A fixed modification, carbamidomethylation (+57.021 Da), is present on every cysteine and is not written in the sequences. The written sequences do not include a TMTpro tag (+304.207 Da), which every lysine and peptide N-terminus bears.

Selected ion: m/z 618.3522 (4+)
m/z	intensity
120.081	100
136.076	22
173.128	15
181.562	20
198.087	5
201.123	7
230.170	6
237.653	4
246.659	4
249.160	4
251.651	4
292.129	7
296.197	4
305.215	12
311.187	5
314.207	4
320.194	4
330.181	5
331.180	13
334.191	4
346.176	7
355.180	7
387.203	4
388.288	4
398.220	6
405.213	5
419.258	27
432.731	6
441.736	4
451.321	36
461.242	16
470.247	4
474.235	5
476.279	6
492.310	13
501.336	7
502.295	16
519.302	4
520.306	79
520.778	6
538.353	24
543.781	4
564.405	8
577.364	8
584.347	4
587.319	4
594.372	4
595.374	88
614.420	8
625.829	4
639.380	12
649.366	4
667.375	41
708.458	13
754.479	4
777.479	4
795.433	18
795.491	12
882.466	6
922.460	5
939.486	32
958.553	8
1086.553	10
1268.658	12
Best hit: NTFQSGFLSILYSIGSK
Probability correct: 99%
Formula: C102[13C]14H182N22[15N]4O32
Backbone bonds with an ion: 13 of 16
Protein match: Cilia- and flagella-associated protein 20 (CFAP20, Q9Y6A4)
Protein positions: 4-20
Organism: Homo sapiens
Order not shown by the fragments: L8-L11
Interpreted peaks: 120.081 is Imm-F, 136.076 is Imm-Y, 173.128 is int LS-28, 201.123 is int LS, 292.129 is int SGF, 296.197 is int LSI-18, 305.215 is tag ion, 314.207 is int LSI, 405.213 is int SGFL, 419.258 is b1, 451.321 is y1, 492.310 is a2, 502.295 is b2-18, 520.306 is b2, 538.353 is y2, 577.364 is y3-18, 584.347 is y8-17^2+, 595.374 is y3, 639.380 is a3, 649.366 is b3-18, 667.375 is b3, 708.458 is y4, 777.479 is y5-18, 795.433 is b4, 795.491 is y5, 882.466 is b5, 922.460 is b6-17, 939.486 is b6, 958.553 is y6, 1086.553 is b7, 1268.658 is b9-18

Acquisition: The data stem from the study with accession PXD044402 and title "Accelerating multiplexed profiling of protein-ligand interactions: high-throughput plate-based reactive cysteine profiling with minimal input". organism=Homo sapiens. HEK293T lysate (10–20 µg) treated with compounds (50 µM, 1 h), DBIA probe labelling, SP3 one-pot digestion (Lys-C/trypsin), TMT 18-plex labelling, streptavidin enrichment of probe-labelled cysteine peptides, fractionation, Orbitrap Eclipse LC-MS/MS. Experimental condition: strain: HEK293T; material: cell lysate; extract: DBIA-labelled cysteine peptides, streptavidin enrichment. Proteolytic enzyme: trypsin. Tandem mass spectra were obtained on Orbitrap Eclipse by means of HCD fragmentation.